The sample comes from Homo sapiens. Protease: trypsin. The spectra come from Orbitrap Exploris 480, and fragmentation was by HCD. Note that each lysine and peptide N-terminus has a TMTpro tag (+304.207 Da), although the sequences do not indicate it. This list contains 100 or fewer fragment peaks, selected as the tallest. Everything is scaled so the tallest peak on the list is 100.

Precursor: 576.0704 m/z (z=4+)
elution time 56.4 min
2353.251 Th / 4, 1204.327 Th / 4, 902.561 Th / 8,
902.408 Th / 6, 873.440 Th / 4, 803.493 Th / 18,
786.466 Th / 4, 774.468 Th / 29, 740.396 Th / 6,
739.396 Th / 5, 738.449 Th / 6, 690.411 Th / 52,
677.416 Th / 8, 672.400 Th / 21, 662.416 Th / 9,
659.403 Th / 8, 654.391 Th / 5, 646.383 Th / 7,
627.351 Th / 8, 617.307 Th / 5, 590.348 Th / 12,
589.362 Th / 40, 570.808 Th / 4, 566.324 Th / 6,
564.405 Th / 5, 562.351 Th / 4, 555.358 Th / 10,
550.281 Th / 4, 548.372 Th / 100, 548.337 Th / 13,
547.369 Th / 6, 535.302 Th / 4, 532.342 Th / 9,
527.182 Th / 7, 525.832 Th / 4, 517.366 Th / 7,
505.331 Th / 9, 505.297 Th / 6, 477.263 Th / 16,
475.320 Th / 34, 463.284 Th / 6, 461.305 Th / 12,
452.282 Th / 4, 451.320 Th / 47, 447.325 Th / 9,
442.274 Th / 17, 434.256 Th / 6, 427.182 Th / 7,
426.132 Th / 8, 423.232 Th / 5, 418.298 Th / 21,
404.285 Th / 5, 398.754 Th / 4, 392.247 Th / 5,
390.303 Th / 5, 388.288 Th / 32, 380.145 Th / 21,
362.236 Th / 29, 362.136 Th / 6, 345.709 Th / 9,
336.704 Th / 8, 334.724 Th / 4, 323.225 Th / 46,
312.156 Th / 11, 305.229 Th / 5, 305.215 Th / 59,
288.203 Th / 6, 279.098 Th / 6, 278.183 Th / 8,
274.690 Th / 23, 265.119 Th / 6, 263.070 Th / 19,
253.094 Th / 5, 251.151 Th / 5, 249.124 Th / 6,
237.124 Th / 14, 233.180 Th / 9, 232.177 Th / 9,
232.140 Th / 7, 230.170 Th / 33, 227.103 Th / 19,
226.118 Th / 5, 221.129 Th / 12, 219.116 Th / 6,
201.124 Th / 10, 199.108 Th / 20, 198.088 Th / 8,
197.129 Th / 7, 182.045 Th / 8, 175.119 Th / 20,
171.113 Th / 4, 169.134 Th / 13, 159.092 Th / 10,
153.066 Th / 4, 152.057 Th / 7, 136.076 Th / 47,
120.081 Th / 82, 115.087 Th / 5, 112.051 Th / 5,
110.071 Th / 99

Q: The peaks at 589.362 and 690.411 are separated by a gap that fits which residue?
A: They sit 101.049 apart, and that matches threonine (T) (residue mass 101.048).

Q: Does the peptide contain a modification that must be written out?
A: Yes, it has oxidation on M10.

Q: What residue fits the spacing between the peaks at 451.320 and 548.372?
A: The two peaks differ by 97.052; this matches proline (P), residue mass 97.053.

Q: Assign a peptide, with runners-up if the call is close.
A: GINTLVTYDM[Oxidation]VPEPK
Reliability: confident, 99%

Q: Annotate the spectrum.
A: immonium Y at 136.076, y(2)++ at 274.690, intact tag at 305.215, int. DM[Oxidation]V at 362.136, b(1) at 362.236, int. TYD at 380.145, int. YDM[Oxidation] at 426.132, a(2) at 447.325, y(1) at 451.320, b(2) at 475.320, int. TYDM[Oxidation] at 527.182, y(2) at 548.372, b(3) at 589.362, y(3)-H2O at 659.403, a(4) at 662.416, b(4)-H2O at 672.400, y(3) at 677.416, b(4) at 690.411, y(4) at 774.468, b(5)-NH3 at 786.466, b(5) at 803.493, b(6) at 902.561

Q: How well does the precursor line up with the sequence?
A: The expected m/z is 576.0719, making the error -2.5 ppm.

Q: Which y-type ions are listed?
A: y1, y2, y3 and y4.

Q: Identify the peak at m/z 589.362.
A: You are looking at b(3) at m/z 589.362, which corresponds to the first 3 residues (GIN), charge 1+.

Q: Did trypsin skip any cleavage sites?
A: The peptide contains none.